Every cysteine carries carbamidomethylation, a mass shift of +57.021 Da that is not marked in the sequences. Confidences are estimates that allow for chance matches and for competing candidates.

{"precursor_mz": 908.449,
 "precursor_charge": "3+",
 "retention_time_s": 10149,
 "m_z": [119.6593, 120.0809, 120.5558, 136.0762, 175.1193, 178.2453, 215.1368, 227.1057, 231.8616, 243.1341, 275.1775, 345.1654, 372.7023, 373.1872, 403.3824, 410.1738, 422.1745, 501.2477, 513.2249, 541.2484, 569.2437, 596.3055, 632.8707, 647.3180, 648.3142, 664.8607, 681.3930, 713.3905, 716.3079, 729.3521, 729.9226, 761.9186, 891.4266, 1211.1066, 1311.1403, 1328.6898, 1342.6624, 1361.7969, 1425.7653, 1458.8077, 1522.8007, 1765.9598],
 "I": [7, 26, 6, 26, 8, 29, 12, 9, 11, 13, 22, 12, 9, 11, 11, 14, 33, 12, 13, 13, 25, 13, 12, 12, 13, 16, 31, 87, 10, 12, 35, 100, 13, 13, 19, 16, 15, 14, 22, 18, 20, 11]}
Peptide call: [Gln->pyro-Glu]-QFYFFDAGEIPPPVIM[Oxidation]VQHVSFR, fairly confident, 90%
Elemental formula: C131H183N29O33S
Theoretical neutral mass: 2722.3254 Da
Bond coverage: 7 of 22
Precursor neutral mass: 2722.325 Da
Peak assignments:
F immonium 120.0809
Y immonium 136.0762
y1 175.1193
internal-EI 243.1341
internal-FFD 410.1738
b3 422.1745
y8-H2O^2 501.2477
a4 541.2484
b4 569.2437
y11^2 664.8607
y12-CH4SO^2 681.3930
y12^2 713.3905
b5 716.3079
y13^2 761.9186
y11 1328.6898
y12 1425.7653
y13 1522.8007

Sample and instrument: Biological source: Caenorhabditis elegans. Sample details: material: whole body; genotype: wild type; treatment: Pseudomonas lurida MYb11; time: 12 h post L4 (young adult); medium: peptone-free medium plates. Protein cleavage by trypsin. The mass spectrometer used was Orbitrap Fusion Lumos, with HCD as the fragmentation method.